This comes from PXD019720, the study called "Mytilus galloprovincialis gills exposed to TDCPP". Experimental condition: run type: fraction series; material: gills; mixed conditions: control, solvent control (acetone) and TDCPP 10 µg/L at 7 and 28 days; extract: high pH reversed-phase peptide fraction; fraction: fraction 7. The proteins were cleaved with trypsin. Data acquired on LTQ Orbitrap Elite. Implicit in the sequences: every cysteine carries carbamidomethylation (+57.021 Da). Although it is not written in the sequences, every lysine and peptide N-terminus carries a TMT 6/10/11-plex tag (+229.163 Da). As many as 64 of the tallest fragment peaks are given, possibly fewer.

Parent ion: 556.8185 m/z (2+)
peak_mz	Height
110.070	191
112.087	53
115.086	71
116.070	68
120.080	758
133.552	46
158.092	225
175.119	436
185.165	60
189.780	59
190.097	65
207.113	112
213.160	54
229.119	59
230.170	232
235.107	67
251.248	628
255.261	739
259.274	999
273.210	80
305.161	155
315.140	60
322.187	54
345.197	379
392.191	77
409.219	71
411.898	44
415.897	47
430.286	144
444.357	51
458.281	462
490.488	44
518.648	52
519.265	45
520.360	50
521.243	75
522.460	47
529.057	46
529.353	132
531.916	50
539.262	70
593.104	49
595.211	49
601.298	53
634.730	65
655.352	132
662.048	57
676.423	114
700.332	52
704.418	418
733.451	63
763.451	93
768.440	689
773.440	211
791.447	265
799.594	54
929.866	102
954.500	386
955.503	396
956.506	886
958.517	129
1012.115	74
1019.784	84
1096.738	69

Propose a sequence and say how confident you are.
DLVFSFR
Certainty: almost certain, 98%

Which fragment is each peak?
112.087  imm(R-NH3)
120.080  imm(F)
158.092  y_1-NH3
175.119  y_1
185.165  internal-LV-CO
207.113  internal-FS-CO
213.160  internal-LV
230.170  tag ion
235.107  internal-FS
305.161  y_2-NH3
322.187  y_2
345.197  b_1
392.191  y_3-NH3
409.219  y_3
430.286  a_2
458.281  b_2
529.353  a_3
539.262  y_4-NH3
655.352  y_5
676.423  a_4
704.418  b_4
763.451  a_5
768.440  y_6
773.440  b_5-H2O
791.447  b_5